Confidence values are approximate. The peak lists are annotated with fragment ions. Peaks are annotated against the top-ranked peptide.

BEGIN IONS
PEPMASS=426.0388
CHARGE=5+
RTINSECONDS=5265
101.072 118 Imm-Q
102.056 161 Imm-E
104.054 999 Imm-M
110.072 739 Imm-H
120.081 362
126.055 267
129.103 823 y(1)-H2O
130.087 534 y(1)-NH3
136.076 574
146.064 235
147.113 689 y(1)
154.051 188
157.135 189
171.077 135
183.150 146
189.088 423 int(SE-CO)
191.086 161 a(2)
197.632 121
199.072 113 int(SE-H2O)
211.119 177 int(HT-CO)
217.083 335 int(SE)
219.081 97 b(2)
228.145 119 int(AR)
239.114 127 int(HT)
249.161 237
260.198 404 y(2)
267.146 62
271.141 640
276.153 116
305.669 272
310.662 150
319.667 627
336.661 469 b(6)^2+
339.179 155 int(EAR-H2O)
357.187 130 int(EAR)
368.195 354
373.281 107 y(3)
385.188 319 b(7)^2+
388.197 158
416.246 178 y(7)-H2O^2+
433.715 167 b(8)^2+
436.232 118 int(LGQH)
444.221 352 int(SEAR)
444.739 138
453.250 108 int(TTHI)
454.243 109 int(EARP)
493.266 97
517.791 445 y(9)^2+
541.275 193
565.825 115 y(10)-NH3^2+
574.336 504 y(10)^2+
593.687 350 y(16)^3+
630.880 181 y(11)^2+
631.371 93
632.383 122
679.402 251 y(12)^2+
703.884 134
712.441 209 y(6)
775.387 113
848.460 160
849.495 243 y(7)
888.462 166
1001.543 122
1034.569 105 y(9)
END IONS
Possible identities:
1) MSEARPPPLLGQHTTHILK: 0.99
Formula: C94H156N28O26S; Explained intensity: 63%; Backbone bonds with an ion: 12 of 18; Organism: Homo sapiens

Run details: Species: Homo sapiens. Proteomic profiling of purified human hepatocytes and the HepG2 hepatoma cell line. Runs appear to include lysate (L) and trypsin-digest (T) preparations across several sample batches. Sample conditions: method: Q Exactive, LC-MS/MS. The protease here was trypsin. Ions fragmented via HCD.